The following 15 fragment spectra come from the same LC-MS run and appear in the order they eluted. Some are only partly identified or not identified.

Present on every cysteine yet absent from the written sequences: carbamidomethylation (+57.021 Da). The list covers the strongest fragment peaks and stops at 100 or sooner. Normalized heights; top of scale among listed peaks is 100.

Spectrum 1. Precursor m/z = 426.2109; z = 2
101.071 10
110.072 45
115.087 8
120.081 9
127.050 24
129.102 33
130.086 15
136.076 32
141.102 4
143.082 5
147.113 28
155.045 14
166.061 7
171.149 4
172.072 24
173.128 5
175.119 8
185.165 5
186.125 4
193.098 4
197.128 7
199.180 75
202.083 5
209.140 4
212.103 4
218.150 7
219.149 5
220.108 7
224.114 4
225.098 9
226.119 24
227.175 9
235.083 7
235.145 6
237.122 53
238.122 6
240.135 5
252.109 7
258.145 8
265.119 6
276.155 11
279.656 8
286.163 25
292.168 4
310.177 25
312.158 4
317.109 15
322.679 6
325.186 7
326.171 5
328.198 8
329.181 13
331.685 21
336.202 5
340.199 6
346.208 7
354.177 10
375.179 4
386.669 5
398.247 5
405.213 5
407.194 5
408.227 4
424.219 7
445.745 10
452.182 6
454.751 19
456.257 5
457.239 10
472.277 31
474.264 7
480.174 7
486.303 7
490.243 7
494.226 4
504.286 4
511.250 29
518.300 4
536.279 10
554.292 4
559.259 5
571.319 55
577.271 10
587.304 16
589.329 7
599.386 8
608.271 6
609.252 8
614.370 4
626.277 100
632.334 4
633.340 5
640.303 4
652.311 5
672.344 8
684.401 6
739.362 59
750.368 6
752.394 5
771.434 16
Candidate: TYDPVEK
Confidence: moderate
Alternative assignments: none
Ions assigned: y1 at 147.11, y2 at 276.16, y4 at 472.28, y5 at 587.30, y6 at 750.37, b2 at 265.12, y1-H2O at 129.10, y1-NH3 at 130.09, y2-H2O at 258.15, a2 at 237.12, Imm-Y at 136.08

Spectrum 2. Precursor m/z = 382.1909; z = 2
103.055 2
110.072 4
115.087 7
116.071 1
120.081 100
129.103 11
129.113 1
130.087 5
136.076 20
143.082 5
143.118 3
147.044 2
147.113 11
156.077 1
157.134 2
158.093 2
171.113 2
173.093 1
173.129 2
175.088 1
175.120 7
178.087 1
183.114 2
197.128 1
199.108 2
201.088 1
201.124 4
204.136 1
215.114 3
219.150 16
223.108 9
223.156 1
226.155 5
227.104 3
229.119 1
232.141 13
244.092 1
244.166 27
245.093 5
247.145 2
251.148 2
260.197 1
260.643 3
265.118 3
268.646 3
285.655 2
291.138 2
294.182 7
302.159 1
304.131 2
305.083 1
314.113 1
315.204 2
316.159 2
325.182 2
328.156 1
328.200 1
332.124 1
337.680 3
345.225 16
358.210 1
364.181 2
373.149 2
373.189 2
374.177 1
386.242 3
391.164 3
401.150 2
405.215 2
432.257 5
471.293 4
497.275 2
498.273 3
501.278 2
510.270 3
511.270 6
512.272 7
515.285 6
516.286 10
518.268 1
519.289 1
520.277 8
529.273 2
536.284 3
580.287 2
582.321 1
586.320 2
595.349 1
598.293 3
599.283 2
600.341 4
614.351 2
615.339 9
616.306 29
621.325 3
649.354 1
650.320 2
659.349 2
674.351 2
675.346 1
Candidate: FN(-17.03)SSIGR
Confidence: moderate
Alternative assignments: none
Ions assigned: y1 at 175.12, y2 at 232.14, y3 at 345.23, y4 at 432.26, y5 at 519.29, y6 at 616.31, b2 at 245.09, b3 at 332.12, y1-NH3 at 158.09, y2-NH3 at 215.11, y3-NH3 at 328.20, y5-H2O at 501.28, y6-H2O at 598.29, y6-NH3 at 599.28, b3-H2O at 314.11, b4-H2O at 401.15, a3 at 304.13, precursor-H2O^2 at 373.19, int(IG-CO) at 143.12, int(IG) at 171.11, int(SI-CO) at 173.13, int(SI-H2O) at 183.11, int(SI) at 201.12, Imm-F at 120.08, Imm-R at 129.11

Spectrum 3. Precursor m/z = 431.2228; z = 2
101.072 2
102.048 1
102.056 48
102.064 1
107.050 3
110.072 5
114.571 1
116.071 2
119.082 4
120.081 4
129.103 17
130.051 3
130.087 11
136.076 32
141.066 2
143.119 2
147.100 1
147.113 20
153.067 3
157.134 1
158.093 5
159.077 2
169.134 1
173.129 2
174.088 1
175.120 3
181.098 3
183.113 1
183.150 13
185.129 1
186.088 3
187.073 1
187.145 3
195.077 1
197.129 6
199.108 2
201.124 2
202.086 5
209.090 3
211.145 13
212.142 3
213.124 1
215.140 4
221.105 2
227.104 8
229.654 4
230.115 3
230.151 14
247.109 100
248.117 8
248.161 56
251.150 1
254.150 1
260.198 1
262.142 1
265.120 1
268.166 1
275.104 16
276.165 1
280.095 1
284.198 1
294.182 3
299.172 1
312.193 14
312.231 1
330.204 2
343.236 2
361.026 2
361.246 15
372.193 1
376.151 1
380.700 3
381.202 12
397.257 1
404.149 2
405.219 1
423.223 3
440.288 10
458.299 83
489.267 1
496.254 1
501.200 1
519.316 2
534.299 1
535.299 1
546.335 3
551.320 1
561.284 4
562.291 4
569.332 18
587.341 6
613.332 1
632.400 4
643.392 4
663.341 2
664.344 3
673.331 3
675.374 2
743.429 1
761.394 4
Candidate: EYE(-18.01)PLTK
Confidence: moderate
Alternative assignments: E(-18.01)YEPLTK (very low)
Protein match: Heat shock protein 90 homolog (HSP90, P46598)
Ions assigned, taking the likeliest candidate: y1 at 147.11, y2 at 248.16, y3 at 361.25, y4 at 458.30, y4^2 at 229.65, y5 at 569.33, b3 at 404.15, b4 at 501.20, y1-H2O at 129.10, y1-NH3 at 130.09, y2-H2O at 230.15, y3-H2O at 343.24, y4-H2O at 440.29, y5-H2O at 551.32, y5-H2O^2 at 276.17, b2-H2O at 275.10, a1 at 102.06, a2 at 265.12, a3 at 376.15, int(PL-CO) at 183.15, int(LT-CO) at 187.15, int(LT-H2O) at 197.13, int(PL) at 211.15, int(LT) at 215.14, int(PLT-H2O) at 294.18, int(PLT) at 312.19, int(E(-18.01)PLT) at 423.22, Imm-Y at 136.08

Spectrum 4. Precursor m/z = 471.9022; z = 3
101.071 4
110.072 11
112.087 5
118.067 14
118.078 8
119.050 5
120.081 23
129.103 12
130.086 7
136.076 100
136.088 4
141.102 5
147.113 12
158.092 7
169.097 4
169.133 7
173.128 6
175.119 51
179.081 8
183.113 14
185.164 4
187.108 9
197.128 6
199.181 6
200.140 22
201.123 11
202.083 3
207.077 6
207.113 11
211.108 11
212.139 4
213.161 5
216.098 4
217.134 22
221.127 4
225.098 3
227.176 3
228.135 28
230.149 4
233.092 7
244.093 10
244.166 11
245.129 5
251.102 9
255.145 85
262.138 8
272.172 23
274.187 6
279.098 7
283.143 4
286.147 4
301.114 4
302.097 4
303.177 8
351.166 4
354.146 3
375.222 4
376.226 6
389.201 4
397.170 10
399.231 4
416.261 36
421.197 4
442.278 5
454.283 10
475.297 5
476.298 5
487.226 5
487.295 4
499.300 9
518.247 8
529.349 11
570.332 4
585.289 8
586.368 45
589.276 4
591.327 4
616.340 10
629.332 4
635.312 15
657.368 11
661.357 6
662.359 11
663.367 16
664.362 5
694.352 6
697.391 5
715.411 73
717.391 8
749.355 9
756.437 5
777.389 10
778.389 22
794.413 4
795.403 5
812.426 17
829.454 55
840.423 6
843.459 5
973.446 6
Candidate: PFPVSHNPSFER
Confidence: low
Alternative assignments: none
Ions assigned: y1 at 175.12, y5 at 635.31, y6 at 749.36, y8 at 973.45, y8^2 at 487.23, y10^2 at 585.29, b2 at 245.13, y1-NH3 at 158.09, y2-H2O at 286.15, a2 at 217.13, Imm-H at 110.07, Imm-R-NH3 at 112.09, Imm-F at 120.08

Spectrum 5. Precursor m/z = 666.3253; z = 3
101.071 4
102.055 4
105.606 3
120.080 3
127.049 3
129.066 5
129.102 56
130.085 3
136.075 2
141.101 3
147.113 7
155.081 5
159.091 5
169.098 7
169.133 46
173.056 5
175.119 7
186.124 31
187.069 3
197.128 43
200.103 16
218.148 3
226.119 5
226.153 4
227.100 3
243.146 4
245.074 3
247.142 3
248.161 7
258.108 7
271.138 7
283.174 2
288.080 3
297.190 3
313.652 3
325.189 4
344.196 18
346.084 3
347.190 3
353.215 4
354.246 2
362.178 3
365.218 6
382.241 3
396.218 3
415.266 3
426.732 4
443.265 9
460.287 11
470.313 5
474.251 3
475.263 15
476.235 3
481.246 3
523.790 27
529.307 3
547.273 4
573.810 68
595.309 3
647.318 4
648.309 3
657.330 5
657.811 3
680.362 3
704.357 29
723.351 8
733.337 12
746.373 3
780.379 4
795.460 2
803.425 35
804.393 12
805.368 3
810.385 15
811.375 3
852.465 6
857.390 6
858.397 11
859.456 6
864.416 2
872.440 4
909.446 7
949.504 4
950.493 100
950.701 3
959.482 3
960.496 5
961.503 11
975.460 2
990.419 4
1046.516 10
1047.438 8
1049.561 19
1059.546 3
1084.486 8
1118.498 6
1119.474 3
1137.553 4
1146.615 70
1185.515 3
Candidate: GAAAPAGVAGGVAGGEAGEAEAEK
Confidence: very high
Alternative assignments: none
Cleavages seen: 13 of 23
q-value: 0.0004
Termini: one end was not made by the enzyme
Ions assigned: y1 at 147.11, y3 at 347.19, y4 at 476.24, y5 at 547.27, y7 at 733.34, y10 at 990.42, y12 at 1118.50, y23^3 at 647.32, b2 at 129.07, b3 at 200.10, b4 at 271.14, b8 at 595.31, b13 at 950.49, y1-H2O at 129.10, y1-NH3 at 130.09, a2 at 101.07, a4 at 243.15, Imm-E at 102.06

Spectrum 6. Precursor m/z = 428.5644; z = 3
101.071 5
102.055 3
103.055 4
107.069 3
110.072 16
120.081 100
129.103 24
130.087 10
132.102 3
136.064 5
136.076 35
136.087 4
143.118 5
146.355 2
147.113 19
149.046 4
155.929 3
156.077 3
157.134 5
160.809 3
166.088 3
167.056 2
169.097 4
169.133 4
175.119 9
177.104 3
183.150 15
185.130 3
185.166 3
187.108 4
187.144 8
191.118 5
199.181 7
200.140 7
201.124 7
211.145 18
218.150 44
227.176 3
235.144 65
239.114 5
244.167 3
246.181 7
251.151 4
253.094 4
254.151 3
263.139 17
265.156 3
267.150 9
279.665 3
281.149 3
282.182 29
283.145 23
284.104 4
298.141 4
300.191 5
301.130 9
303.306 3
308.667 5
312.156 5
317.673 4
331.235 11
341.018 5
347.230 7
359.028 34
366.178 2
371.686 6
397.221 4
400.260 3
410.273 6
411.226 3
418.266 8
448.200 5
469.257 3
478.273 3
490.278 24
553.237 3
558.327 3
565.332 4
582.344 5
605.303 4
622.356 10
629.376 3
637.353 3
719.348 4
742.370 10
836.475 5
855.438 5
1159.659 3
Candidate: FYHTLGFATVK
Confidence: high
Alternative assignments: none
Cleavages seen: 7 of 10
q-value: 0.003
Termini: one end was not made by the enzyme
Ions assigned: y1 at 147.11, y2 at 246.18, y3 at 347.23, y4 at 418.27, y5 at 565.33, y6 at 622.36, y8 at 836.48, b3 at 448.20, b6 at 719.35, y1-H2O at 129.10, y1-NH3 at 130.09, y4-H2O at 400.26, y4-NH3^2 at 201.12, y9-H2O^2 at 478.27, a2 at 283.15, Imm-H at 110.07, Imm-F at 120.08, Imm-Y at 136.08

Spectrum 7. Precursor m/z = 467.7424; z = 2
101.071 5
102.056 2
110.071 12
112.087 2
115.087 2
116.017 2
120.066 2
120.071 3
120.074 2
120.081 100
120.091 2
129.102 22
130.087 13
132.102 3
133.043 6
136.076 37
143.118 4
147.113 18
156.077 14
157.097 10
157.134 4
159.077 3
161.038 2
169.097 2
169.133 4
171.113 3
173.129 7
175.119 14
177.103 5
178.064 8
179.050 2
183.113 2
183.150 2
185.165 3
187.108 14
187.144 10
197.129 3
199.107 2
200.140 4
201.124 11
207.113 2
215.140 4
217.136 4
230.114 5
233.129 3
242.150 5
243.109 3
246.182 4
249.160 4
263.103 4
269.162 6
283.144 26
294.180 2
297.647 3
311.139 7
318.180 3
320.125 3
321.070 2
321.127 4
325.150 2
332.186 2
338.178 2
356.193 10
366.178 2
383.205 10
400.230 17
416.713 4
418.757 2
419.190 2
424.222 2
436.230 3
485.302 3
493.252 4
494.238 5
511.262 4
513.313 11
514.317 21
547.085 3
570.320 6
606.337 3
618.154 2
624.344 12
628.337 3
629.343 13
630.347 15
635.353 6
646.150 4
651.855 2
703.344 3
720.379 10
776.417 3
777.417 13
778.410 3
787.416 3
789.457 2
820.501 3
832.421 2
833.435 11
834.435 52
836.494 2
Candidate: FYIQNLH
Confidence: high
Alternative assignments: none
Cleavages seen: 6 of 6
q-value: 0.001
Termini: one end was not made by the enzyme
Ions assigned: y1 at 156.08, y2 at 269.16, y3 at 383.21, y4 at 511.26, y5 at 624.34, y6 at 787.42, b2 at 311.14, b3 at 424.22, y3-NH3 at 366.18, y4-H2O at 493.25, y4-NH3 at 494.24, a2 at 283.14, int(IQN) at 356.19, Imm-Q at 101.07, Imm-H at 110.07, Imm-F at 120.08, Imm-Y at 136.08

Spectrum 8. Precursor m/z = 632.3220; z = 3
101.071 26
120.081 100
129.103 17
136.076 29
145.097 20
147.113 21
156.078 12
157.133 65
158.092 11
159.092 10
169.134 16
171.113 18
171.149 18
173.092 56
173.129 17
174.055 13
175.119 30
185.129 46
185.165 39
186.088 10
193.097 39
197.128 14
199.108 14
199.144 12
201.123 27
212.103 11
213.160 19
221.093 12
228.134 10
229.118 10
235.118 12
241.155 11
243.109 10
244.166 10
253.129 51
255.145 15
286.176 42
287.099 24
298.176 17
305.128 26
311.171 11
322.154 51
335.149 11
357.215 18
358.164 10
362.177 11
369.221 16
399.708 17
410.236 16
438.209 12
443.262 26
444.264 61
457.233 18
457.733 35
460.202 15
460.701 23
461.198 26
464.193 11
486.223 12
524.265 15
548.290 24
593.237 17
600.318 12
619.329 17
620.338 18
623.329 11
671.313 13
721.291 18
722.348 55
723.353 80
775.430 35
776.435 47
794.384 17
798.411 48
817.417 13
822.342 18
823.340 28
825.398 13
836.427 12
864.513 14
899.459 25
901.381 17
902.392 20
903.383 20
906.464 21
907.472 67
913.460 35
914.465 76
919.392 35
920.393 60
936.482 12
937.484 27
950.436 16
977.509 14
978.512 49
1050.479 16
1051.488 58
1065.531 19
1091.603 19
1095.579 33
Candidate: N(+0.98)GNLDLATPVTPTSHQTK
Confidence: moderate
Alternative assignments: NGN(+0.98)LDLATPVTPTSHQTK (very low)
Ions assigned, taking the likeliest candidate: y1 at 147.11, y7 at 798.41, y7^2 at 399.71, y8 at 899.46, y10 at 1095.58, y10^2 at 548.29, b3 at 287.10, y1-H2O at 129.10, Imm-Q at 101.07

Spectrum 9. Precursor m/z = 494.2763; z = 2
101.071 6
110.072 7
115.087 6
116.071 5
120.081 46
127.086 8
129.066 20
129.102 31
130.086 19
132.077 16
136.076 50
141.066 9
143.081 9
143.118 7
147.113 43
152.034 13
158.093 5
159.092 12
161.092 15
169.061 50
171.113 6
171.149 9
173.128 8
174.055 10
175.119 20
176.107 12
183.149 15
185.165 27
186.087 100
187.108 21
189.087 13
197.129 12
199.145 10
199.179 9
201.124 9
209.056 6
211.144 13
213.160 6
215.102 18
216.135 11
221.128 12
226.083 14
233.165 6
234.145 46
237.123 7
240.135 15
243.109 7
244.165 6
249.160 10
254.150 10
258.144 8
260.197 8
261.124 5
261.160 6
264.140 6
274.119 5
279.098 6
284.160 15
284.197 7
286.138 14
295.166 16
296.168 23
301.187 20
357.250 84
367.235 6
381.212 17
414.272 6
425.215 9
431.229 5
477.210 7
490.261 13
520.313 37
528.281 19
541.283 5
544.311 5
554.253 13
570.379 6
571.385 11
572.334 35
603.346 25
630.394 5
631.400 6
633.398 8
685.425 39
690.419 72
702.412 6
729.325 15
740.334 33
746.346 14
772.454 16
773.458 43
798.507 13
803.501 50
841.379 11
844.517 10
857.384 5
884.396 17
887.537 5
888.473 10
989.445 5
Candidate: VDAVLSLDR
Confidence: high
Alternative assignments: none
Cleavages seen: 6 of 8
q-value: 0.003
Termini: one end was not made by the enzyme
Ions assigned: y1 at 175.12, y4 at 490.26, y5 at 603.35, y6 at 702.41, y7 at 773.46, y8 at 888.47, b2 at 215.10, b3 at 286.14, y1-NH3 at 158.09, y4-NH3^2 at 237.12, a2 at 187.11, a3 at 258.14

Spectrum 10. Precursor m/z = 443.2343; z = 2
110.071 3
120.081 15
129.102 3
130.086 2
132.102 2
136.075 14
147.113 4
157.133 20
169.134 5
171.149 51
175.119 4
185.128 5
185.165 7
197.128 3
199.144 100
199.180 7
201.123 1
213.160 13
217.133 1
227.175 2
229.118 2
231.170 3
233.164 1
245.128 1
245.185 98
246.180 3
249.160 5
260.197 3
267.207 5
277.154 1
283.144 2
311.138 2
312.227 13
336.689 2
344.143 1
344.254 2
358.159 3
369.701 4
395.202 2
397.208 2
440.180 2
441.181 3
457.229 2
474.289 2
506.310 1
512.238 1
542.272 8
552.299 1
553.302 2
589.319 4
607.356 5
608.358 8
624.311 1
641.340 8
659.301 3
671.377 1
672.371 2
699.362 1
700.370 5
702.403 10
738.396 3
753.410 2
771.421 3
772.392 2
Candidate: FPVFYGR
Confidence: moderate
Alternative assignments: none
Ions assigned: y1 at 175.12, y3 at 395.20, y4 at 542.27, y5 at 641.34, y6 at 738.40, y6^2 at 369.70, b2 at 245.13, y5-NH3 at 624.31, a2 at 217.13, Imm-F at 120.08, Imm-Y at 136.08

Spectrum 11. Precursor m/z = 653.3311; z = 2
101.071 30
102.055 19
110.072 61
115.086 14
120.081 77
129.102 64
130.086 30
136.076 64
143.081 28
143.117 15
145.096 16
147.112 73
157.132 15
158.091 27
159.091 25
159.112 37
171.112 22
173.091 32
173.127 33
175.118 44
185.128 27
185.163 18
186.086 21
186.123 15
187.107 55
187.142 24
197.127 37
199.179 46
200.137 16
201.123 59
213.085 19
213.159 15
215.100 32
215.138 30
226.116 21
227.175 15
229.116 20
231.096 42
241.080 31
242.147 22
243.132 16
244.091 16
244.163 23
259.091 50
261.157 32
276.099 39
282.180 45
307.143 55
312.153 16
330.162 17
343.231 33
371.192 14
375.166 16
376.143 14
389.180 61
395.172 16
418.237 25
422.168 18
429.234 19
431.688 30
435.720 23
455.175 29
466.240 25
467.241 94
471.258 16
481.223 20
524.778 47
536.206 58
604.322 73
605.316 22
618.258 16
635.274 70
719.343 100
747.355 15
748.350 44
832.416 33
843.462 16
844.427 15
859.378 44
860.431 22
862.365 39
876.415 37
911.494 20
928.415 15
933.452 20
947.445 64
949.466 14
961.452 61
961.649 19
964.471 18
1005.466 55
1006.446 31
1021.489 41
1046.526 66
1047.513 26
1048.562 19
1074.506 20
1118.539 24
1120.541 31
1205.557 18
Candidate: VSIEQLVNDCK at M+1
Confidence: very high
Alternative assignments: none
Cleavages seen: 8 of 10
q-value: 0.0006
Ions assigned: y1 at 147.11, y2 at 307.14, y3 at 422.17, y4 at 536.21, y5 at 635.27, y7 at 876.42, y8 at 1005.47, y9 at 1118.54, b2 at 187.11, b4 at 429.23, y1-H2O at 129.10, y1-NH3 at 130.09, y5-NH3 at 618.26, b3-H2O at 282.18, a2 at 159.11, Imm-Q at 101.07, Imm-E at 102.06

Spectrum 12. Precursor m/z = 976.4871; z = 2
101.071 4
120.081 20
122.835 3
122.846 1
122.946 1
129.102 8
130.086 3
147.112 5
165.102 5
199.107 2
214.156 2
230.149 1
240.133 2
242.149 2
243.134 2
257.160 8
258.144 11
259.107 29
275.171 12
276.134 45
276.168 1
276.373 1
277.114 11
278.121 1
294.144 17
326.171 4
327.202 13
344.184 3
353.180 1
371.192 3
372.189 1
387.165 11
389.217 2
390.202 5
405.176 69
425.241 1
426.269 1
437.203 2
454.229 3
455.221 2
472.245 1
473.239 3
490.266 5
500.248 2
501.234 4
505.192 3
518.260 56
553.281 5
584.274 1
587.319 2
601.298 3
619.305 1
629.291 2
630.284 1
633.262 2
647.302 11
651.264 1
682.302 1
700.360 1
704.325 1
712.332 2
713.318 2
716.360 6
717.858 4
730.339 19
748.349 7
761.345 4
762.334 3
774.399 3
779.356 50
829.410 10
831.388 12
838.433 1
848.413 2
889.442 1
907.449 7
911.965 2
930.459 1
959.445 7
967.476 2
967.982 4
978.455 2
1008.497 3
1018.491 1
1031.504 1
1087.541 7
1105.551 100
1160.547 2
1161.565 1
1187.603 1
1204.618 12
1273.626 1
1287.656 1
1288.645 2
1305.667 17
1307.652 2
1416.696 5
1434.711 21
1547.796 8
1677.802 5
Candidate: no reliable match

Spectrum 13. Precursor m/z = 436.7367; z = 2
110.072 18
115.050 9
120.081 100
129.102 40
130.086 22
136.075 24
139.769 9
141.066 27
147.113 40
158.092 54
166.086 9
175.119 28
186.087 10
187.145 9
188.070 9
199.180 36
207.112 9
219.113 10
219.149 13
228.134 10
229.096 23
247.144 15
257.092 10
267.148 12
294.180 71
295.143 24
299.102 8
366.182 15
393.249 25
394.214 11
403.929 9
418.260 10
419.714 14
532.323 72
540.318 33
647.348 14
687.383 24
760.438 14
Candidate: NAFFVFK
Confidence: very high
Alternative assignments: none
Cleavages seen: 5 of 6
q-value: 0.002
Termini: one end was not made by the enzyme
Ions assigned: y1 at 147.11, y2 at 294.18, y3 at 393.25, y4 at 540.32, y5 at 687.38, b2 at 186.09, y1-H2O at 129.10, y1-NH3 at 130.09, a2 at 158.09, int(AF) at 219.11, int(FV-CO) at 219.15, int(FV) at 247.14, int(FF-CO) at 267.15, int(FF) at 295.14, int(AFF) at 366.18, int(FFV) at 394.21, Imm-F at 120.08

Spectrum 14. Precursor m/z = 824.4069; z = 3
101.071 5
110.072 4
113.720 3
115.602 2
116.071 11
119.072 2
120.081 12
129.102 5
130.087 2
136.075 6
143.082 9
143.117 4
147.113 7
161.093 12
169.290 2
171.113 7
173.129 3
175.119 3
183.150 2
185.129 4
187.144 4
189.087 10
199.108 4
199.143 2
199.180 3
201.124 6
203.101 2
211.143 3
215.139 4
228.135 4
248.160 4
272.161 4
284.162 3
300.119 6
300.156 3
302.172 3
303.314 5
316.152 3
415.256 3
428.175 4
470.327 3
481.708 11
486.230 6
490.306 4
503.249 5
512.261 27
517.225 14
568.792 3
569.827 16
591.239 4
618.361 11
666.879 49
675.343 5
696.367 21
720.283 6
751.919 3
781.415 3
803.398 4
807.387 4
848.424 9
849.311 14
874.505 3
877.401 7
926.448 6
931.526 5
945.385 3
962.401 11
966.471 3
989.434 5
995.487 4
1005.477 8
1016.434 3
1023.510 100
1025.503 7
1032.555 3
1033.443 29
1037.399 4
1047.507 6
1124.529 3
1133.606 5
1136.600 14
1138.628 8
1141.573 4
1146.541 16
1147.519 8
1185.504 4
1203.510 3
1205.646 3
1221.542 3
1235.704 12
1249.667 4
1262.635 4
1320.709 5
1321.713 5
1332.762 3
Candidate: STPSDQYEEIAIIPTEPLHSDK at M+1
Confidence: very high
Alternative assignments: none
Cleavages seen: 11 of 21
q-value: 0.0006
Ions assigned: y1 at 147.11, y4 at 486.23, y5^2 at 300.16, y6 at 696.37, y8 at 926.45, y9 at 1023.51, y9^2 at 512.26, y10 at 1136.60, y10^2 at 568.79, y11 at 1249.67, y12 at 1320.71, y20^2 at 1141.57, b2 at 189.09, b9 at 1037.40, b11 at 1221.54, y1-H2O at 129.10, y1-NH3 at 130.09, y7-H2O at 807.39, y9-H2O^2 at 503.25, b11-H2O at 1203.51, a2 at 161.09, int(PSD) at 300.12, int(PSDQ) at 428.18, int(PSDQY) at 591.24, int(PTEPLH) at 675.34, int(PSDQYE) at 720.28, Imm-Q at 101.07, Imm-H at 110.07, Imm-Y at 136.08, y12+i at 1321.71

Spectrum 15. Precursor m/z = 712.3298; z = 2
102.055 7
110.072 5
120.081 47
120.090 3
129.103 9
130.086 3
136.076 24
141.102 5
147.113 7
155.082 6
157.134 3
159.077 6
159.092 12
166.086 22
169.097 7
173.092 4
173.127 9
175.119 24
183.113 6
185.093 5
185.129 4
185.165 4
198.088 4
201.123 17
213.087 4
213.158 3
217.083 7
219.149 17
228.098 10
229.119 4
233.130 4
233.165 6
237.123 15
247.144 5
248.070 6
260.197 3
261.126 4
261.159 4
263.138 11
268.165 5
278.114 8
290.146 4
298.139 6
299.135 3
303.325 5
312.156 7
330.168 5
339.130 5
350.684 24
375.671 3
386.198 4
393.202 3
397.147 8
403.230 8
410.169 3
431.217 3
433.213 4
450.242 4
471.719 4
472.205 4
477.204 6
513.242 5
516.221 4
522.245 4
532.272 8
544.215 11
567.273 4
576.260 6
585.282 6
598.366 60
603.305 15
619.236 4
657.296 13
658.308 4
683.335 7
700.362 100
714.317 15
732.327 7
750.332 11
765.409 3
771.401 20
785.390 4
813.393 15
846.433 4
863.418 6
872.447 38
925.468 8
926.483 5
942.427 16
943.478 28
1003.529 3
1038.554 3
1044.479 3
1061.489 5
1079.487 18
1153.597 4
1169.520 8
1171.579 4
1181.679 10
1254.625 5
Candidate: DSGHFLGVETGSAF
Confidence: very high
Alternative assignments: none
Cleavages seen: 9 of 13
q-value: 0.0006
Termini: one end was not made by the enzyme
Ions assigned: y1 at 166.09, y2 at 237.12, b4 at 397.15, b5 at 544.22, b6 at 657.30, b7 at 714.32, b8 at 813.39, b9 at 942.43, b9^2 at 471.72, b10^2 at 522.25, b10-H2O^2 at 513.24, b12-H2O at 1169.52, a5 at 516.22, a8 at 785.39, Imm-E at 102.06, Imm-H at 110.07, Imm-F at 120.08

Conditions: The peptides come from proteins digested with trypsin. Fragmentation was carried out by HCD.